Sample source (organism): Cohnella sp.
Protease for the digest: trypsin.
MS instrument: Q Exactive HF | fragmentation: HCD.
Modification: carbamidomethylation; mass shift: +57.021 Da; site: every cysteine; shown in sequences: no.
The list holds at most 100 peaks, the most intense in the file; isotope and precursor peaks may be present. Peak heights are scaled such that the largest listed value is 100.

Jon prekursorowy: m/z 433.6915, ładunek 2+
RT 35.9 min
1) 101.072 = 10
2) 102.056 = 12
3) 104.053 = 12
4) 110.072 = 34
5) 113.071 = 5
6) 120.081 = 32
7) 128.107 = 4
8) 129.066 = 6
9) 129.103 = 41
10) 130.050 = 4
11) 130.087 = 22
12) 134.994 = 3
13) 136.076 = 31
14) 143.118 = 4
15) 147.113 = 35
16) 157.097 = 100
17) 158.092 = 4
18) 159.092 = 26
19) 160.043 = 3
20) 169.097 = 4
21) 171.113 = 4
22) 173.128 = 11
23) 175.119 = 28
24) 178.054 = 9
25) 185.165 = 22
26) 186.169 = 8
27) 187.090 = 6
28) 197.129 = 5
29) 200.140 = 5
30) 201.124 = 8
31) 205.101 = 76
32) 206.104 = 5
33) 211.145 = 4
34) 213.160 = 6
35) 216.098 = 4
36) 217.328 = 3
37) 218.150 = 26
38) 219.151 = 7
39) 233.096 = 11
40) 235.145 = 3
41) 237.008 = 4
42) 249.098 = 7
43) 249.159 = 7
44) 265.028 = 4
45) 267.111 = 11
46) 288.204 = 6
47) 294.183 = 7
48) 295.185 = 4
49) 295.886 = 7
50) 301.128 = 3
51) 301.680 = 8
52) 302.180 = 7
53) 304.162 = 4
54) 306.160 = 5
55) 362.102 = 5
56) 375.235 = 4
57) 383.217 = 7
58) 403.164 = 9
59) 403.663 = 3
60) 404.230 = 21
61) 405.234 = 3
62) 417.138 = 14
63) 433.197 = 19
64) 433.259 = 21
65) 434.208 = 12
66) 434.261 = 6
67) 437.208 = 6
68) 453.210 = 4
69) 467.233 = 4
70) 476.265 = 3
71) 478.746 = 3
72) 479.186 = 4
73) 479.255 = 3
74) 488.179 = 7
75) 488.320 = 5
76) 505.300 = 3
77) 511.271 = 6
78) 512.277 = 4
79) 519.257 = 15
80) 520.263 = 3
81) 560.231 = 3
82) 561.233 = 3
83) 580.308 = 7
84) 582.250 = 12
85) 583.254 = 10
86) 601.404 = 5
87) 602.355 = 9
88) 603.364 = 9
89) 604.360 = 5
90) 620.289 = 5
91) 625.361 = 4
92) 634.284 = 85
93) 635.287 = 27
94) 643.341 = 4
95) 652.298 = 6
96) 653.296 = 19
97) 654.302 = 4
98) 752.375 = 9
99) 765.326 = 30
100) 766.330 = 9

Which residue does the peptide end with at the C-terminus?
Lysine, K.

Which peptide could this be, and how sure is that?
TMDDWAK
Estimated confidence: 99%

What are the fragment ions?
y1 = 147.113; y2 = 218.150; y3 = 404.230; y4 = 519.257; y5 = 634.284; y6 = 765.326; b2 = 233.096; y1-H2O = 129.103; y1-NH3 = 130.087; y2-H2O = 200.140; y2-NH3 = 201.124; a2 = 205.101; internal MDD = 362.102; internal DDWA = 488.179; imm M = 104.053; imm W = 159.092; a2 13C = 206.104; y2 13C = 219.151; y3 13C = 405.234; y4 13C = 520.263; y5 13C = 635.287; y6 13C = 766.330

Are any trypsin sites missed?
None were missed.

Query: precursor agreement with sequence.
The error is +5.1 ppm relative to the theoretical m/z of 433.6893.